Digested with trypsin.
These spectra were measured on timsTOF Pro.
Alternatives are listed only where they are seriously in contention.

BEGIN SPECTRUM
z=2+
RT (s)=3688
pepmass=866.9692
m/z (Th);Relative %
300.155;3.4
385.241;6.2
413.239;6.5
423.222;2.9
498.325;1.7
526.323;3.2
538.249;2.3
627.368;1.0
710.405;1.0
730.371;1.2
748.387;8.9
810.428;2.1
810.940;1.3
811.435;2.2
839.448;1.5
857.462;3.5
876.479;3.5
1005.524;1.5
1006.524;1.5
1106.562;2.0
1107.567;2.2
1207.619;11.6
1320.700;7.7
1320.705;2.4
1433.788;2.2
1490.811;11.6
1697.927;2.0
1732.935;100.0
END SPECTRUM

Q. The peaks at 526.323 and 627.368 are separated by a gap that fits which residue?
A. The distance between the peaks is 101.045, which fits the residue mass of threonine (T), 101.048.

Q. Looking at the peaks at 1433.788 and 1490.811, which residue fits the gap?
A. Measured gap 57.023 versus residue mass 57.021: a match to glycine (G).

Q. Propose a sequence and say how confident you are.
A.
  LEGIITTEKPLDFEK (99%)

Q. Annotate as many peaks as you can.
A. p = 1732.94, y10 = 1207.62, y13 = 1490.81, y6 = 748.39, b4 = 413.24, a4 = 385.24, b8 = 857.46, y7 = 876.48, b3 = 300.16, b5 = 526.32, y3 = 423.22, y11 = 1320.71, y4 = 538.25, y12 = 1433.79, y9 M+1 = 1107.57, y14(2+) = 810.43, y9 = 1106.56, a5 = 498.33, b8-18 = 839.45, y8 M+1 = 1006.52, y8 = 1005.52, y6-18 = 730.37, b7-18 = 710.41, b6 = 627.37